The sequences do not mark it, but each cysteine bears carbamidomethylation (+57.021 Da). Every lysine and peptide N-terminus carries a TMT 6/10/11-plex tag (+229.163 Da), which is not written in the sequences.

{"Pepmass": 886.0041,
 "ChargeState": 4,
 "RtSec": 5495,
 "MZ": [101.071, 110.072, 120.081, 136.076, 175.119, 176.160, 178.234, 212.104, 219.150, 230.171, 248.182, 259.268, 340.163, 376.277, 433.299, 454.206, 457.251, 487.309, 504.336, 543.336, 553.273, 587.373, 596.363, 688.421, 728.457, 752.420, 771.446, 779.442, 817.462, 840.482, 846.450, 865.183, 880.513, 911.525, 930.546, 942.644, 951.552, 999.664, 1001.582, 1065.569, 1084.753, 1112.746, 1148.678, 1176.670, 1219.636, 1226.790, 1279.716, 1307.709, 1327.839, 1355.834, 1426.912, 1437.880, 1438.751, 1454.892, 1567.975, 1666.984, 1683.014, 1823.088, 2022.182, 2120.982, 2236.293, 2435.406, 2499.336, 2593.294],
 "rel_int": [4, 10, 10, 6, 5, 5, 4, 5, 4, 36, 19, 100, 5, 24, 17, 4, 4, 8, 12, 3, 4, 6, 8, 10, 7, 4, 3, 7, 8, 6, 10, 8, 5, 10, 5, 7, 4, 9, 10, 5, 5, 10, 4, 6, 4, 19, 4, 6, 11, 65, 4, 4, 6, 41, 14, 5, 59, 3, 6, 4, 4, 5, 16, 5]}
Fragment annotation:
  101.071 Imm-Q
  212.104 int. PN
  230.171 cleaved tag
  340.163 int. PNQ
  376.277 y1
  433.299 y2
  454.206 int. PNQN
  487.309 y3-NH3
  504.336 y3
  553.273 int. PNQNV
  587.373 y4-CH4SO
  688.421 y5-CH4SO
  752.420 y5
  817.462 y6-CH4SO
  930.546 y7-CH4SO
  942.644 b4
  999.664 b5
  1001.582 y8-CH4SO
  1084.753 a6
  1112.746 b6
  1226.790 b7
  1327.839 a8
  1355.834 b8
  1426.912 a9
  1437.880 b9-NH3
  1454.892 b9
  1567.975 b10
  1683.014 b11
  2022.182 b14
Assignment: KIIEGLNEVIDPNQNVQIALETM(+15.99)AGK
Confidence: 0.99
Other candidates: none
Modified residues: oxidation on M23 | Elemental formula: C147[13C]12H269N36[15N]3O48S | Intensity explained: 57% | Bond coverage: 13 of 25 | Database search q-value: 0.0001 | Protein match: Probable endonuclease 4 (nfo, P54476) | Location: 125-150 | Protein's organism: Bacillus subtilis | Order not shown by the fragments: K1-E4, P12-Q14, N15-E21, T22-M23

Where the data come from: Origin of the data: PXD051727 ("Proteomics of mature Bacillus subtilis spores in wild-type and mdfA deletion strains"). Organism(s): Bacillus subtilis PY79. Sample details: strain: PY79; material: mature spores; extract: high pH reversed-phase peptide fraction; fraction: 5. The peptides result from digestion with trypsin. These spectra were measured on Orbitrap Fusion.